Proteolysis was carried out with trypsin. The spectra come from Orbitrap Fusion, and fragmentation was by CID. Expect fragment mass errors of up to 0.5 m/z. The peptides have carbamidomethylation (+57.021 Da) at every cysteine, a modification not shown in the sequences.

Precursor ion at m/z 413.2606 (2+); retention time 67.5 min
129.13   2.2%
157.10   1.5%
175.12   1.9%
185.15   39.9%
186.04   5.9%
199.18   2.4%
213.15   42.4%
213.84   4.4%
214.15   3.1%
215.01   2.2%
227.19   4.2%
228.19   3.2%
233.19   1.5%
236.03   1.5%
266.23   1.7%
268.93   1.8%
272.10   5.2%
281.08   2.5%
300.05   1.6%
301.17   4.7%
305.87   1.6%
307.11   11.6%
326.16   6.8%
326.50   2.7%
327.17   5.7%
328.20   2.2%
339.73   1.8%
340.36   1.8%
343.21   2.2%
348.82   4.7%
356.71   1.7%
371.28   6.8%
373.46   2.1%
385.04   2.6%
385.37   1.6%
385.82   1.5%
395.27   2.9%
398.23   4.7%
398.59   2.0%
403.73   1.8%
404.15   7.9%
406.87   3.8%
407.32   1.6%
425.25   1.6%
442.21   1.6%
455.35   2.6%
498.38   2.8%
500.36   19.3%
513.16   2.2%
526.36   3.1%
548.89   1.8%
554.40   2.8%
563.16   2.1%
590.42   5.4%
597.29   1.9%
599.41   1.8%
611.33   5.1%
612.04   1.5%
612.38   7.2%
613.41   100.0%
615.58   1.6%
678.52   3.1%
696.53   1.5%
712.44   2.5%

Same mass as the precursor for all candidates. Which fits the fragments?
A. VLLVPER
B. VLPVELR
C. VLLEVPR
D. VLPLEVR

VLLEVPR, choice C. b and y ions matched to peaks: 7 for A, 4 for B, 10 for C and 5 for D.

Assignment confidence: fairly high
Fragment annotation: y2 +PR = 272.10, y3 +V = 371.28, y4 +E = 500.36, y5 +L = 613.41, y5(2+) = 307.11, b2 +VL = 213.15, b3 +L = 326.16, b4 +E = 455.35, b5 +V = 554.40, a2 = 185.15